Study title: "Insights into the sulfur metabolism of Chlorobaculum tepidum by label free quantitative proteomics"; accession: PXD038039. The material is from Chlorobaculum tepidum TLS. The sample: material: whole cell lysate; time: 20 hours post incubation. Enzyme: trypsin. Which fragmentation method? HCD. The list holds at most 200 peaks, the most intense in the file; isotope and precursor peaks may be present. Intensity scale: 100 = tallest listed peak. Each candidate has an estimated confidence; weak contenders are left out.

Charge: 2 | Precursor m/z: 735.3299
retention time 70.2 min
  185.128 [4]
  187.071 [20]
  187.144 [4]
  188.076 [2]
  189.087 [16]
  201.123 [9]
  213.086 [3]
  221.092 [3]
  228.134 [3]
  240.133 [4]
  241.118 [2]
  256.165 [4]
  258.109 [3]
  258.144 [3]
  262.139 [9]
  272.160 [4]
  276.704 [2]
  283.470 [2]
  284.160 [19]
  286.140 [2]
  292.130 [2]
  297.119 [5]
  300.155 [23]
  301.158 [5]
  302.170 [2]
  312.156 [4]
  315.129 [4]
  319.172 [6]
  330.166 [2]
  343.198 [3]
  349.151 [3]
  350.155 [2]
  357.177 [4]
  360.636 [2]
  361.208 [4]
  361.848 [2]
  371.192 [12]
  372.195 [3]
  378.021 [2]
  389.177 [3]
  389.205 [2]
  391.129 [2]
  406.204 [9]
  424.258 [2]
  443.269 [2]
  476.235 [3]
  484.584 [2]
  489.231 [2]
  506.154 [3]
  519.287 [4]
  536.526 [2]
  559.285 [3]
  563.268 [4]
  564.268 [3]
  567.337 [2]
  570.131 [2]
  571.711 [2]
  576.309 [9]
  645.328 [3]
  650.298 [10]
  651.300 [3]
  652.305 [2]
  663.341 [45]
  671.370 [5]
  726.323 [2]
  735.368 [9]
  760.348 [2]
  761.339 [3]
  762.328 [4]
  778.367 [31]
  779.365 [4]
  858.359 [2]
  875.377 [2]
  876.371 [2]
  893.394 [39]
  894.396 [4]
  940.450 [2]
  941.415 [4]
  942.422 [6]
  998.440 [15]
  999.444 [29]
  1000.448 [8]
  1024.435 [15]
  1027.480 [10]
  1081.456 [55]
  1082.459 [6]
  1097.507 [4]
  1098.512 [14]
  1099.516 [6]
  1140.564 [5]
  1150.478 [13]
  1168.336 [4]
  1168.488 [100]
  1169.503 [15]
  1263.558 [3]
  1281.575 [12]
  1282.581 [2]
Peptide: STISGMDDSGLSGSR - almost certain
Mods: none
Molecular formula: C56H96N18O26S
Precursor error: -0.8 ppm
Share of listed intensity explained: 58%
Organism: Chlorobaculum tepidum
Explained peaks: 319.172 [y3]; 406.204 [y4]; 519.287 [y5]; 576.309 [y6]; 663.341 [y7]; 778.367 [y8]; 893.394 [y9]; 1024.435 [y10]; 1081.456 [y11]; 1168.488 [y12]; 1281.575 [y13]; 189.087 [b2]; 302.170 [b3]; 389.205 [b4]; 389.177 [y4-NH3]; 559.285 [y6-NH3]; 645.328 [y7-H2O]; 761.339 [y8-NH3]; 875.377 [y9-H2O]; 876.371 [y9-NH3]; 1150.478 [y12-H2O]; 1263.558 [y13-H2O]; 284.160 [b3-H2O]; 371.192 [b4-H2O]; 726.323 [prec-H2O^2]; 201.123 [IS internal]; 240.133 [ISG-H2O internal]; 258.144 [ISG internal]; 391.129 [SGMD internal]; 372.195 [b4-H2O M+1]; 779.365 [y8 M+1]; 894.396 [y9 M+1]; 1082.459 [y11 M+1]; 1282.581 [y13 M+1]
Probable second peptide in the scan: GEIAVGYQSSDVDK [z=2] - 187.071 [b2]; 262.139 [y2]; 300.155 [b3]; 361.208 [y3]; 476.235 [y4]; 563.268 [y5]; 650.298 [y6]; 941.415 [y8]; 998.440 [y9]; 1097.507 [y10]